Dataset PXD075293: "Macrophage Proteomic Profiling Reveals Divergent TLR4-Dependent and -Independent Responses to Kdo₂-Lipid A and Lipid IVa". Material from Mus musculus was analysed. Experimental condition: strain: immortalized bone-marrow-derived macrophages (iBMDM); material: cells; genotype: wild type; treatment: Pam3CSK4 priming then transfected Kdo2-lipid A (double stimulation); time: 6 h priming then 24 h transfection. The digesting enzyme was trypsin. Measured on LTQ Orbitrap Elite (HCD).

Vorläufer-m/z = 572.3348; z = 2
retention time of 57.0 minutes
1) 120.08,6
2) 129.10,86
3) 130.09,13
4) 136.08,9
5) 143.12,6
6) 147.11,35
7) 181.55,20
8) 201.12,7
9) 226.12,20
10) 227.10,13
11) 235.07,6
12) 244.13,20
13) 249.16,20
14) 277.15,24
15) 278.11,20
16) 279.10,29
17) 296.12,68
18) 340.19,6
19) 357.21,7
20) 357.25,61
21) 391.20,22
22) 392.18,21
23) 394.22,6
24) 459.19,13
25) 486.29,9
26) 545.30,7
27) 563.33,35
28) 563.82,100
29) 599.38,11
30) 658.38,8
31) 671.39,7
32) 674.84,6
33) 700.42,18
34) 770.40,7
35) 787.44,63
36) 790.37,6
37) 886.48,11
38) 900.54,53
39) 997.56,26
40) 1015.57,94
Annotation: 147.11: y1 +K; 357.25: y3 +PL; 486.29: y4 +E; 599.38: y5 +L; 700.42: y6 +T; 900.54: y8 +IS; 1015.57: y9 +D; 244.13: b2 +KD; 357.21: b3 +I; 545.30: b5 +ST; 658.38: b6 +L; 394.22: b7^2 +E; 997.56: b9 +PL; 129.10: y1-H2O; 130.09: y1-NH3; 226.12: b2-H2O; 227.10: b2-NH3; 340.19: b3-NH3; 770.40: b7-NH3; 563.33: precursor-H2O^2; 563.82: precursor-NH3^2; 201.12: int(IS)
Best candidate: KDISTLEPLK, 75%; alternatively KDLSTIEPLK, 25%
Mass alone cannot separate the I and L versions.
Measured neutral mass: 1142.655 Da